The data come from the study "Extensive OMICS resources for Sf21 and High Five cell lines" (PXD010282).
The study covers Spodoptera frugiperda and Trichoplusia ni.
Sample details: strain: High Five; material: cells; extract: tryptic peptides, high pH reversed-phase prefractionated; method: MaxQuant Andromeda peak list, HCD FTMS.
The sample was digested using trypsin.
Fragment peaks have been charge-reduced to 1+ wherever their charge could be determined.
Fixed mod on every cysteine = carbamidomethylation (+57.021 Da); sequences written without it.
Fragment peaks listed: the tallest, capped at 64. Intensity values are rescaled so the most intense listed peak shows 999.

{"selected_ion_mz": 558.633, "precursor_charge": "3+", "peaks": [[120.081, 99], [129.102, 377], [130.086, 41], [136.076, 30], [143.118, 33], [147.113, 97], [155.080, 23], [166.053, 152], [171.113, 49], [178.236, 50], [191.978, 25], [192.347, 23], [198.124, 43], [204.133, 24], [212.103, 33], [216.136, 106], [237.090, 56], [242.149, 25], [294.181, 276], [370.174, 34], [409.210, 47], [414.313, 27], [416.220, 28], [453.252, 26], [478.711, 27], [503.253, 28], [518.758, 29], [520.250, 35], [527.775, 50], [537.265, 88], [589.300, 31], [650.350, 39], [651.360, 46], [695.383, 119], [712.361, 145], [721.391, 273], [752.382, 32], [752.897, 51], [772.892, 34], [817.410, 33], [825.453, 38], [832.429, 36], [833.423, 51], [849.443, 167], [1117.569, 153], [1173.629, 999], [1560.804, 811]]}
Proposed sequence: IGDSKPNIQAIQDFK (secure)
Mods: none
Molecular formula: C74H120N20O24
Source protein: Structural maintenance of chromosomes protein (LOC113499145, A0A7E5W3U5)
Measured neutral mass: 1672.877 Da
Explained peaks: {"y10": 1173.629, "y14": 1560.804, "y1-H2O": 129.102, "y2": 294.181, "y6": 721.391, "y7": 849.443, "b7": 712.361, "internal SK": 216.136, "imm(F)": 120.081, "y1": 147.113, "y4": 537.265, "b2": 171.113, "y3": 409.210, "y11²⁺": 651.360, "internal SK-H2O": 198.124, "y1-NH3": 130.086, "y5": 650.350, "b8": 825.453, "y7-NH3": 832.429, "internal PN": 212.103, "a2": 143.118, "y13²⁺": 752.382, "y7-H2O²⁺": 416.220, "internal IQ": 242.149}